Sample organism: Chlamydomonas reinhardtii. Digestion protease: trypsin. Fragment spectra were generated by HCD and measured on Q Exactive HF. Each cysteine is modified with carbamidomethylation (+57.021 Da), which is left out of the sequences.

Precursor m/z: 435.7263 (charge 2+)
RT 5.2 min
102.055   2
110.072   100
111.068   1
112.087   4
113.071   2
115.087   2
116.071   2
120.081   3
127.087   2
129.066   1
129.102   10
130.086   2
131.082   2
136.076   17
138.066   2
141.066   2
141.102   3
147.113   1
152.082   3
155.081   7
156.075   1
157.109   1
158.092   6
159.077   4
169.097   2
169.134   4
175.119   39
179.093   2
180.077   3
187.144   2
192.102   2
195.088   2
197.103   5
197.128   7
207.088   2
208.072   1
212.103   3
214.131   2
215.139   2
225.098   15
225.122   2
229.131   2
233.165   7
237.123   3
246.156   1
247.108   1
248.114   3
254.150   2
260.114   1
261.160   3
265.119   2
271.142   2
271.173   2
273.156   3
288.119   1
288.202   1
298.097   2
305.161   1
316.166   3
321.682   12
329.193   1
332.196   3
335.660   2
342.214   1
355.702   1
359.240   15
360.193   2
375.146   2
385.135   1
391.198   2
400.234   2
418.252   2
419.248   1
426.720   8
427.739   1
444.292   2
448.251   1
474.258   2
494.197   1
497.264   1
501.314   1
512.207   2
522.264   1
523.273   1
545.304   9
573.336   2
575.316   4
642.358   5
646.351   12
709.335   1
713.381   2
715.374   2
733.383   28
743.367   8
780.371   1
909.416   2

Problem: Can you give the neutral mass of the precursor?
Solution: 869.438 Da, the result of (m/z minus 1.00728) times 2.

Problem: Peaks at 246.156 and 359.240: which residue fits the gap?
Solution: The gap amounts to 113.084; the matching residue is leucine or isoleucine (L/I) at residue mass 113.084.

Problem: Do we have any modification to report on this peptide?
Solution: The answer is no.

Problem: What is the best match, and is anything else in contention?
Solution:
1) HSATDLAR (secure)

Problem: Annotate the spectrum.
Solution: immonium H = 110.072 | immonium R-NH3 = 112.087 | internal SA-CO = 131.082 | internal SA-H2O = 141.066 | y1-H2O = 157.109 | y1-NH3 = 158.092 | internal SA = 159.077 | y1 = 175.119 | a2 = 197.103 | b2-H2O = 207.088 | b2 = 225.098 | y2-NH3 = 229.131 | y2 = 246.156 | internal ATD = 288.119 | y3-NH3 = 342.214 | y3 = 359.240 | parent-H2O++ = 426.720 | b5-H2O = 494.197 | b5 = 512.207 | y5 = 575.316 | y6 = 646.351 | y7-H2O = 715.374 | y7 = 733.383
Likely interfering peptide: KAPVEAGEGHGPR/3 at m/z 435.56, with y3 = 329.193 | y5 = 523.273 | y7 = 709.335 | y8 = 780.371 | y9 = 909.416